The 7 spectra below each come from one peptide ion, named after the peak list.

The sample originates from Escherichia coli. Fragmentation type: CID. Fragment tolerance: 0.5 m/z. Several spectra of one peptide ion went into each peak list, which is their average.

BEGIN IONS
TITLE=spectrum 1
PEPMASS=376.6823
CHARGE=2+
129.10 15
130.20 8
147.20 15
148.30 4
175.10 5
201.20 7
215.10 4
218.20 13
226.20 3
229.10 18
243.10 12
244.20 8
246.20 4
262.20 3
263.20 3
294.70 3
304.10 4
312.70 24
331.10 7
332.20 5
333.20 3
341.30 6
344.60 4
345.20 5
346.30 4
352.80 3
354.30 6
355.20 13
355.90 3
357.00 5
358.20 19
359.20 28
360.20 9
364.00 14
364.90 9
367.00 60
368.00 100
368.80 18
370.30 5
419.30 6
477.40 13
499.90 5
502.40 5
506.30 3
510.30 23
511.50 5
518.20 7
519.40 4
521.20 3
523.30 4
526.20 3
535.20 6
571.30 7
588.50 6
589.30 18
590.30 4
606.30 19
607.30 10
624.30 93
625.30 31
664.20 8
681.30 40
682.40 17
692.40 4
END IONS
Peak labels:
b2: 129.10
y1: 147.20
y2-NH3: 201.20
a3: 215.10
y2: 218.20
b3-NH3: 226.20
b3: 243.10
y5++: 312.70
b4-NH3: 355.20
prec-H2O++: 368.00
y4: 510.30
b5-NH3: 518.20
b5: 535.20
b6-NH3: 589.30
b6-NH3 M+1: 590.30
b6: 606.30
y5: 624.30
y5 M+1: 625.30
y6: 681.30
y6 M+1: 682.40
Assignment: AGNEYAK, 0.95
Theoretical neutral mass: 751.3501 Da

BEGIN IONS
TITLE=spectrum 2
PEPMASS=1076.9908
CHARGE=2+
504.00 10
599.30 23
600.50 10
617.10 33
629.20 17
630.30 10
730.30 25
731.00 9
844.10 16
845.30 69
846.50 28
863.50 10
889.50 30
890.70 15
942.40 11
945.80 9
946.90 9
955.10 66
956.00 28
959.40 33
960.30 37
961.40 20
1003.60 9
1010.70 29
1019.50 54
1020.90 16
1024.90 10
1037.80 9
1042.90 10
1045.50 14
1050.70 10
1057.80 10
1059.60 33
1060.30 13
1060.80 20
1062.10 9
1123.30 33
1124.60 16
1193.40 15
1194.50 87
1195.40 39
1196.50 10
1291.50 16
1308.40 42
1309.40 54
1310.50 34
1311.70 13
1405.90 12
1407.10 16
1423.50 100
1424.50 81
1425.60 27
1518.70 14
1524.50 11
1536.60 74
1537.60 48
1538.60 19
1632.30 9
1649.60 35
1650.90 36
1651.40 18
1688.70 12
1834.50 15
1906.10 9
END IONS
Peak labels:
b4: 504.00
b5-H2O: 599.30
b5: 617.10
y5: 629.20
b6: 730.30
y7: 845.30
y15++: 889.50
b8-NH3 or y8-H2O: 942.40
y16++: 955.10
b8: 959.40
y8: 960.30
y8 M+1: 961.40
y17++: 1019.50
y9: 1123.30
b10: 1193.40
y10: 1194.50
y10 M+1: 1195.40
b11-NH3 or y11-H2O: 1291.50
b11: 1308.40
y11: 1309.40
y11 M+1: 1310.50
y12: 1423.50
y12 M+1: 1424.50
b13: 1524.50
y13: 1536.60
y13 M+1: 1537.60
y14: 1649.60
b15: 1834.50
Assignment: DEMKLINDAYDSEYFATK, 0.99
Theoretical neutral mass: 2151.9671 Da

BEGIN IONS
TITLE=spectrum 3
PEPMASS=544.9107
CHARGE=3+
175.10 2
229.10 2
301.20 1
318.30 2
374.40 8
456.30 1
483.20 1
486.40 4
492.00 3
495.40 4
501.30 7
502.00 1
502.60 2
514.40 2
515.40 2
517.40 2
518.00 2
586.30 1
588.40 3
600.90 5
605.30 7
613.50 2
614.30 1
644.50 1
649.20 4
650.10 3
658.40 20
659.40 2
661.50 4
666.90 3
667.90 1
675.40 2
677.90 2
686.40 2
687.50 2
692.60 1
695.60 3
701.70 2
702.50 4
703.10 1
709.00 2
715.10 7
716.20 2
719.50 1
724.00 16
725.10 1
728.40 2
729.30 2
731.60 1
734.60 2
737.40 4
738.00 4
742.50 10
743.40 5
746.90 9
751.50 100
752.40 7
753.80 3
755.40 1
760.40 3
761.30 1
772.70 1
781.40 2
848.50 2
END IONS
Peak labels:
b10++: 600.90
b11++: 658.40
y5: 661.50
y11++: 724.00
b12-H2O++: 742.50
b12++: 751.50
Assignment: ADFEEHKDEVDWL, 0.99
Theoretical neutral mass: 1631.7104 Da

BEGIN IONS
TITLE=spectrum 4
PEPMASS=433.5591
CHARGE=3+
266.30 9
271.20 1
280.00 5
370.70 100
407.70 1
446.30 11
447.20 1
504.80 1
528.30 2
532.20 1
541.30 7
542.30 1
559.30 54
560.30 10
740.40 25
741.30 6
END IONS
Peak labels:
b5++: 280.00
y6++: 370.70
b4: 446.30
b4 M+1: 447.20
b5: 559.30
b5 M+1: 560.30
y6: 740.40
y6 M+1: 741.30
Assignment: DKTTIPDYFAK, 0.90
Theoretical neutral mass: 1297.6554 Da

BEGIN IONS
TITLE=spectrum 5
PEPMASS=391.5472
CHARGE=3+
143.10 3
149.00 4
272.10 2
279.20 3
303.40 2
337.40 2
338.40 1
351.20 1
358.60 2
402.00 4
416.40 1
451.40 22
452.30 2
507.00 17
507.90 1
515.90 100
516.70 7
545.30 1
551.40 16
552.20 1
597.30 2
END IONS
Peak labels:
b2: 143.10
y6++: 402.00
y7++: 451.40
y8-H2O++: 507.00
y8++: 515.90
y9++: 551.40
Assignment: AAEVEKELQR, 0.99
Theoretical neutral mass: 1171.6197 Da

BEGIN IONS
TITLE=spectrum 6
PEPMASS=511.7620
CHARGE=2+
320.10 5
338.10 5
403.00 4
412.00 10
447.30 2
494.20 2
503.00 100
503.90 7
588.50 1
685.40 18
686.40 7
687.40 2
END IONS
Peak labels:
b3-H2O: 320.10
b3: 338.10
y7++: 412.00
y8++: 447.30
prec-H2O++: 503.00
y6: 685.40
y6 M+1: 686.40
Assignment: EAHPGGWLR, 0.99
Theoretical neutral mass: 1021.5094 Da

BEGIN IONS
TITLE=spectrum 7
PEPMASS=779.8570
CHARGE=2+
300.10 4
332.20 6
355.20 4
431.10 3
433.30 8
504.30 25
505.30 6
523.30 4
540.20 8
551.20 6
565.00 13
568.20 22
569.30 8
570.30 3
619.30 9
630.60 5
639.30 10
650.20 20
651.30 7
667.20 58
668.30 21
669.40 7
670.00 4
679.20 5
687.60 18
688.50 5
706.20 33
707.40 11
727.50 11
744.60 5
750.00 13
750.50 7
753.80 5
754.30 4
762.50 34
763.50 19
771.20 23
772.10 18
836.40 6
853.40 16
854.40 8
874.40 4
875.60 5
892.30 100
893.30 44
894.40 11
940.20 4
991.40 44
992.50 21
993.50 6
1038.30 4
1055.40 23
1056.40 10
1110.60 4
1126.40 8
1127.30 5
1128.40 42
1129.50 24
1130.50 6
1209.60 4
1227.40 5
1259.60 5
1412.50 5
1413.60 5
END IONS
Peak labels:
b3: 300.10
y3: 332.20
b4: 431.10
y4: 433.30
y5: 504.30
y5 M+1: 505.30
a5: 540.20
b5-NH3: 551.20
y10++: 565.00
b5: 568.20
b5 M+1: 569.30
y6: 619.30
a6: 639.30
b6-NH3: 650.20
b6-NH3 M+1: 651.30
b6: 667.20
b6 M+1: 668.30
y12++: 687.60
y7: 706.20
b7-NH3: 836.40
b7: 853.40
b7 M+1: 854.40
y8-H2O: 874.40
y8: 892.30
y8 M+1: 893.30
b8: 940.20
y9: 991.40
y9 M+1: 992.50
b9-NH3: 1038.30
b9: 1055.40
b9 M+1: 1056.40
y10-H2O: 1110.60
b10: 1126.40
b10 M+1: 1127.30
y10: 1128.40
y10 M+1: 1129.50
b11: 1227.40
y11: 1259.60
b13: 1412.50
b13 M+1: 1413.60
Assignment: ANNMHVWSDATGQK, 0.99
Theoretical neutral mass: 1557.6994 Da